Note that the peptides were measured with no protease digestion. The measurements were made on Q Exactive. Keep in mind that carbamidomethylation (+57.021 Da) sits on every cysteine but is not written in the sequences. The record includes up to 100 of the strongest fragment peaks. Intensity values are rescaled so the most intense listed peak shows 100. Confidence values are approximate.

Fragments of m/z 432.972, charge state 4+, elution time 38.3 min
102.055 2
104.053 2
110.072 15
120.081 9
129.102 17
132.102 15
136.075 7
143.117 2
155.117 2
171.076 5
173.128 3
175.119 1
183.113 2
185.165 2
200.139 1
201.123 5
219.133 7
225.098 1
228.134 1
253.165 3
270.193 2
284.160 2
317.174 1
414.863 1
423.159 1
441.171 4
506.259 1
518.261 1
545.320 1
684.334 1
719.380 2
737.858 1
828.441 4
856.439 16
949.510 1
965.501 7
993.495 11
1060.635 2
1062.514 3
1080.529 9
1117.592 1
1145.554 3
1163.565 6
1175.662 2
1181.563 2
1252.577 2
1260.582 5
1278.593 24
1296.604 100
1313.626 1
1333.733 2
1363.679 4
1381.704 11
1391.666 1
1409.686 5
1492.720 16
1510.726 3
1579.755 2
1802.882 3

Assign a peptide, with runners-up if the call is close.
#1 LRFQSSHHSTDITSL | confident

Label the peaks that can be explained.
110.072 → imm(H)
120.081 → imm(F)
132.102 → y1
201.123 → y2-H2O
219.133 → y2
225.098 → int(SH)
253.165 → b2-NH3
270.193 → b2
441.171 → int(HSTD)
545.320 → b4
719.380 → b6
828.441 → a7
856.439 → b7
965.501 → a8
993.495 → b8
1062.514 → b9-H2O
1080.529 → b9
1163.565 → b10-H2O
1181.563 → b10
1278.593 → b11-H2O
1296.604 → b11
1391.666 → b12-H2O
1409.686 → b12
1492.720 → b13-H2O
1510.726 → b13
1579.755 → b14-H2O

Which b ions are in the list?
b2, b4, b6, b7, b8, b9, b10, b11, b12 and b13.

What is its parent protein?
Endoplasmin (Hsp90b1, P08113), residues 510 to 524.

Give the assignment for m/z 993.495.
That peak, m/z 993.495, is b8: the first 8 residues (LRFQSSHH), charge 1+.